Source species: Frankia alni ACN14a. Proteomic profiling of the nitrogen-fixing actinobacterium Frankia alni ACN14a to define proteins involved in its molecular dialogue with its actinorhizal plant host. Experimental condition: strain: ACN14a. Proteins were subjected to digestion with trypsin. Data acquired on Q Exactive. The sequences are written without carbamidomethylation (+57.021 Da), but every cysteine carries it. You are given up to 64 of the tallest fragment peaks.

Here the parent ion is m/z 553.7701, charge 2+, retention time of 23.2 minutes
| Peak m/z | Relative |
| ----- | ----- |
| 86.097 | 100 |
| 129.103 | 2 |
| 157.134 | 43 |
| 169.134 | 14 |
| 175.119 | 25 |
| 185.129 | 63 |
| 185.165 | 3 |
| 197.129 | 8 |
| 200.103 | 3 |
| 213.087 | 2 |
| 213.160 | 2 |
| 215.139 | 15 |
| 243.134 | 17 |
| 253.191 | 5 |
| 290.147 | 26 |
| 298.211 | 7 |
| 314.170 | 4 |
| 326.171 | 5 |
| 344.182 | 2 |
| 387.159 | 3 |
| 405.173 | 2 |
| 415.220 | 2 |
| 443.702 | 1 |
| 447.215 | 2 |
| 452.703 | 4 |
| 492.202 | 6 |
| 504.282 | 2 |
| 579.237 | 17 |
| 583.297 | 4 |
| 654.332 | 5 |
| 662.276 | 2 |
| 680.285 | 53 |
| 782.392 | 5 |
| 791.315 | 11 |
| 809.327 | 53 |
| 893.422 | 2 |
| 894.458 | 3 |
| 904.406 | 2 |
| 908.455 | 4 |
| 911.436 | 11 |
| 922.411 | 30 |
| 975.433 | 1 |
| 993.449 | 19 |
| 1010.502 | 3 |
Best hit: IAIETSSDDR - very strong, 99%
Modified residues: none
Molecular formula: C44H75N13O20
Explained intensity: 87%
Bond coverage: 9 of 9
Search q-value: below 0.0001
Precursor neutral mass: 1105.526 Da
Identified fragments: y1 at 175.12, y2 at 290.15, y3 at 405.17, y4 at 492.20, y5 at 579.24, y6 at 680.29, y7 at 809.33, y8 at 922.41, y9 at 993.45, b2 at 185.13, b3 at 298.21, y3-18 at 387.16, y6-18 at 662.28, y7-18 at 791.32, y8-18 at 904.41, y8-18^2+ at 452.70, y9-18 at 975.43, a2 at 157.13, int(IE-28) at 215.14, int(IE) at 243.13, int(AIE) at 314.17, int(IET-18) at 326.17, int(IET) at 344.18, int(AIET) at 415.22, L/I immonium at 86.10